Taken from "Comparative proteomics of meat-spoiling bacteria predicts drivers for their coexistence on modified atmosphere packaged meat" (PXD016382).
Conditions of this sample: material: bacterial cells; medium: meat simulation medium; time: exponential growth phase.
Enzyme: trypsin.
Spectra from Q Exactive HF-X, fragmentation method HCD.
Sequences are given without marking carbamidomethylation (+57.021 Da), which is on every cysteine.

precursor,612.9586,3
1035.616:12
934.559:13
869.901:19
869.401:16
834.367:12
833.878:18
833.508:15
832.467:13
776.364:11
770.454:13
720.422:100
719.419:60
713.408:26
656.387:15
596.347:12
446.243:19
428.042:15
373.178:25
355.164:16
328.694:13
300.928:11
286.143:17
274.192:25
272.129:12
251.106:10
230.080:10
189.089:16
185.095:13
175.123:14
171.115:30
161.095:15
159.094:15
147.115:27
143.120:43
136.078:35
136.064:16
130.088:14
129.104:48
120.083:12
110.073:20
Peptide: VADYITDHVDEDGIM[Oxidation]K
Conf.: 0.90
Chemical formula: C78H121N19O30S
Error: +15.9 ppm
Explained intensity: 35%
Cleavages seen: 4 of 15
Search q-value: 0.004
Protein match: Cof-type HAD-IIB family hydrolase (ykrA, A0A1D2LTI8)
Matched peaks:
ion	m/z
y1-H2O+	129.104
a2+	143.120
immonium Y	136.078
b2+	171.115
y1+	147.115
immonium H	110.073
y15++ iso1	869.901
y14++	833.878
b3+	286.143
y15++	869.401
y1-NH3+	130.088
y13++	776.364